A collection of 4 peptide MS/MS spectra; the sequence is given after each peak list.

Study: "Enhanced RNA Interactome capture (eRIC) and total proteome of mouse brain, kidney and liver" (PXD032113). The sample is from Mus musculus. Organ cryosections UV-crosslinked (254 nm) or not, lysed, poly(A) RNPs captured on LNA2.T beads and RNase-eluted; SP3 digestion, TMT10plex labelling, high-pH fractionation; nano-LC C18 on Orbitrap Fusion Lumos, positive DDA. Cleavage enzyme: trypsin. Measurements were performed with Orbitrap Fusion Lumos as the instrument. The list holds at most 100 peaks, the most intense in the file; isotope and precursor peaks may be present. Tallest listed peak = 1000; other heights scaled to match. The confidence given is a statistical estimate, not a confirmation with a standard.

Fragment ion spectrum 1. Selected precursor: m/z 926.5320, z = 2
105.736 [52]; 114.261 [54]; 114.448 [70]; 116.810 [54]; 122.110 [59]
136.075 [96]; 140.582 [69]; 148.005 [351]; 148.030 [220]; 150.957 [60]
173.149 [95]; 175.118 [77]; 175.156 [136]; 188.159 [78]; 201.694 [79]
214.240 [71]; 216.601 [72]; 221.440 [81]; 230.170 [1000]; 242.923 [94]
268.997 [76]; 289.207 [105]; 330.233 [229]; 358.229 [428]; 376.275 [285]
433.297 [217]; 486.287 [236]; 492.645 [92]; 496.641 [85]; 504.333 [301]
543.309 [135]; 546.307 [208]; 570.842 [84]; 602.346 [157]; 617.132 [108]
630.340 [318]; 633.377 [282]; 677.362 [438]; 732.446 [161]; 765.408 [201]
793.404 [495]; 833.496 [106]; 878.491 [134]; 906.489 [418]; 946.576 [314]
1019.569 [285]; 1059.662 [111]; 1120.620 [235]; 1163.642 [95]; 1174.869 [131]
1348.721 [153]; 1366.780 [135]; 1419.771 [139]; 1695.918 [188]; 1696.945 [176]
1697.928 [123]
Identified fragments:
376.28,y1
433.30,y2
504.33,y3
633.38,y4
732.45,y5
833.50,y6
946.58,y7
1059.66,y8
1366.78,y11
358.23,b1
486.29,b2
543.31,b3
630.34,b4
793.40,b5
906.49,b6
1019.57,b7
1120.62,b8
1348.72,b10
1419.77,b11
330.23,a1
602.35,a4
765.41,a5
878.49,a6
136.08,immonium Y
230.17,whole tag
Rank 1: [TMT6plex]-QQGSYILTVEAGK[TMT6plex]
Confidence: almost certain
Lower-ranked matches: -
Precursor mass error: -0.7 ppm

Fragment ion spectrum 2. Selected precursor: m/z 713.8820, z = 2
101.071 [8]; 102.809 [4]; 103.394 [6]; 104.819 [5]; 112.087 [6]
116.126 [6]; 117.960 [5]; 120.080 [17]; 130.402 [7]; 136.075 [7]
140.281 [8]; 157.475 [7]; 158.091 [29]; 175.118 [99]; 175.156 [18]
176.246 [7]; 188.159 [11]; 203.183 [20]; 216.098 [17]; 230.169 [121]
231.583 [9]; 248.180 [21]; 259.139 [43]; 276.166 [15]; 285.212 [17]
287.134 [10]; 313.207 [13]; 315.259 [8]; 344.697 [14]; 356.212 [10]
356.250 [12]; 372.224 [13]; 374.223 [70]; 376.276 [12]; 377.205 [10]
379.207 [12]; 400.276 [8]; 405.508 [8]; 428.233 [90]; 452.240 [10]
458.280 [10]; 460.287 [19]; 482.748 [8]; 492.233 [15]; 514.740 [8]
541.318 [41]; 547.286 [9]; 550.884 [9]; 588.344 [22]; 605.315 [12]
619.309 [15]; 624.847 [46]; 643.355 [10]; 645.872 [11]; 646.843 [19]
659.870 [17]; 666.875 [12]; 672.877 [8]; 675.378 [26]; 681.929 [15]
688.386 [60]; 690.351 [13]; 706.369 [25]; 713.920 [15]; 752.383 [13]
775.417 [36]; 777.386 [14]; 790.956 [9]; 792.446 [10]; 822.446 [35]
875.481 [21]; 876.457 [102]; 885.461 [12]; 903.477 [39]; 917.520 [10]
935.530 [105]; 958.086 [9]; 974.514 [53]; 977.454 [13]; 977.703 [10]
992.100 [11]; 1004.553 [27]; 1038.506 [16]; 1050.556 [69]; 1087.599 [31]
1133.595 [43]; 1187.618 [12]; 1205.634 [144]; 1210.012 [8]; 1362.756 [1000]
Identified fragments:
175.12,y1
276.17,y2
460.29,y4
588.34,y5
675.38,y6
822.45,y7
935.53,y8
1050.56,y9
377.21,b1
492.23,b2
605.32,b3
752.38,b4
1038.51,b7
158.09,y1-17
259.14,y2-17
372.22,y3-17
917.52,y8-18
428.23,b2-64
541.32,b3-64
688.39,b4-64
775.42,b5-64
903.48,b6-64
974.51,b7-64
1087.60,b8-64
287.13,int(SQA)
101.07,immonium Q
112.09,immonium R-17
120.08,immonium F
230.17,whole tag
Rank 1: [TMT6plex]-M[Oxidation]DLFSQALTR
Confidence: almost certain
Lower-ranked matches: -
Precursor mass error: +0.4 ppm

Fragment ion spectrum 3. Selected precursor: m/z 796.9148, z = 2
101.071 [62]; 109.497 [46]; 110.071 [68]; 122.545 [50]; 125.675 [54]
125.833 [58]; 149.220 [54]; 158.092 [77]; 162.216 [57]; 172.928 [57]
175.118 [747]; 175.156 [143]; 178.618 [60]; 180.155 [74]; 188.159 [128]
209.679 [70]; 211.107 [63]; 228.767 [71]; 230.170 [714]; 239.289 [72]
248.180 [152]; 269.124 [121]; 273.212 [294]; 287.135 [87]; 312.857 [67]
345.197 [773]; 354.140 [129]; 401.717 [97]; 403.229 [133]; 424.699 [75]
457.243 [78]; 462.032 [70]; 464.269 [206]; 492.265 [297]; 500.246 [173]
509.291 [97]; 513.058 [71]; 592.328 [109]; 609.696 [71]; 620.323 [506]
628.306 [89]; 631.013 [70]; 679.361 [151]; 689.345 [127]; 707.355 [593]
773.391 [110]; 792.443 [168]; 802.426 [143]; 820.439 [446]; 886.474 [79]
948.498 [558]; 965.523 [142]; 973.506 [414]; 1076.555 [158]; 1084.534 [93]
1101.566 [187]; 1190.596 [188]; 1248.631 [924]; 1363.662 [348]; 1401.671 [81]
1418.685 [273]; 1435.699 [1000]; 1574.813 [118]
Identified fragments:
175.12,y1
403.23,y3
773.39,y6
886.47,y7
973.51,y8
1101.57,y9
1248.63,y10
345.20,b1
492.27,b2
620.32,b3
707.36,b4
820.44,b5
948.50,b6
1076.56,b7
1190.60,b8
158.09,y1-17
287.14,y2-17
500.25,y4-17
628.31,y5-17
1084.53,y9-17
689.35,b4-18
802.43,b5-18
1401.67,b10-17
464.27,a2
592.33,a3
679.36,a4
792.44,a5
457.24,int(QSLQ)
101.07,immonium Q
230.17,whole tag
Rank 1: [TMT6plex]-DFQSLQQNVER
Confidence: almost certain
Lower-ranked matches: -
Precursor mass error: -0.4 ppm

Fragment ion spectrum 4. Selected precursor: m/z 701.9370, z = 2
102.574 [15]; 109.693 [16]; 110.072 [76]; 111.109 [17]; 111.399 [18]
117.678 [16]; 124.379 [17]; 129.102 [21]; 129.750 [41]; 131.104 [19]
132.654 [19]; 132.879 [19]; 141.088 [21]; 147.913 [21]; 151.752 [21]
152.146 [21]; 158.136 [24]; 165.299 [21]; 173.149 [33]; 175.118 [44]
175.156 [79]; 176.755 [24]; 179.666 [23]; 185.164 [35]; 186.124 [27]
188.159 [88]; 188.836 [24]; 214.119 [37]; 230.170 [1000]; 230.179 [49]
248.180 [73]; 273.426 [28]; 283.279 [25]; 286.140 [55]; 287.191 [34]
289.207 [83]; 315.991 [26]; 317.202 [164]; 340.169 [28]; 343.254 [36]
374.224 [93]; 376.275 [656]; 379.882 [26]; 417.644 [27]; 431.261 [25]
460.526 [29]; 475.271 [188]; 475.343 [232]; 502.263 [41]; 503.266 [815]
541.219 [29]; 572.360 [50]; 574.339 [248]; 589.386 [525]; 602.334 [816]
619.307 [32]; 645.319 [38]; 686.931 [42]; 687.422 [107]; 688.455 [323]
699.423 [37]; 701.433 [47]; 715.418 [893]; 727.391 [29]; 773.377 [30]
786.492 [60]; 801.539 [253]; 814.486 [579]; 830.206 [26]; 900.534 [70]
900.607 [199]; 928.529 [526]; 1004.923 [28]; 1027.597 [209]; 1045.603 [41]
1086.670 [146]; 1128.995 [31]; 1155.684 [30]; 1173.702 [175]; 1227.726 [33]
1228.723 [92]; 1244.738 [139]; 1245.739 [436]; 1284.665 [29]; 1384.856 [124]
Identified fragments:
376.28,y1
475.34,y2
589.39,y3
688.46,y4
801.54,y5
900.61,y6
1086.67,y8
317.20,b1
374.22,b2
503.27,b3
602.33,b4
715.42,b5
814.49,b6
928.53,b7
1027.60,b8
572.36,y3-17
289.21,a1
475.27,a3
574.34,a4
687.42,a5
786.49,a6
900.53,a7
186.12,int(VN-28)
214.12,int(VN)
286.14,int(GEV)
230.17,whole tag
Rank 1: [TMT6plex]-SGEVLVNVK[TMT6plex]
Confidence: almost certain
Lower-ranked matches: -
Precursor mass error: -0.2 ppm